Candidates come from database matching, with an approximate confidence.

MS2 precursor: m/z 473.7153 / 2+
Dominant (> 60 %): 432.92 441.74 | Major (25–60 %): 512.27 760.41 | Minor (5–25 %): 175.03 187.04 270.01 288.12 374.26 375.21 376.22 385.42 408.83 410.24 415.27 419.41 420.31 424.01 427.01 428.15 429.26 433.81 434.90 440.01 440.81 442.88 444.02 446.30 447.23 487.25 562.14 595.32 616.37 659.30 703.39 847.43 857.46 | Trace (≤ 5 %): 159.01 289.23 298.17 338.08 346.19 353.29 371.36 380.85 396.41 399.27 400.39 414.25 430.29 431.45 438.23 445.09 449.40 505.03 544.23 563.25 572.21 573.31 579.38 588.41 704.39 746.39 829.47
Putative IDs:
1. (+27.99)-MQM(+15.99)HSLR 0.30
2. (+27.99)-M(+15.99)QMHSLR 0.05
Precursor neutral mass: 945.416 Da
Labelled peaks, taking the likeliest candidate: 175.03 is y1 | 288.12 is y2 or b2 | 375.21 is y3 | 376.22 is y3 13C | 512.27 is y4 | 572.21 is b4 | 659.30 is y5 or b5

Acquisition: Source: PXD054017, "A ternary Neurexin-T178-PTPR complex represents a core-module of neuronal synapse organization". The study covers Mus musculus and Rattus norvegicus. Protease: trypsin. Fragmentation technique: CID. Low-resolution MS/MS; allow 0.5 m/z on fragment masses.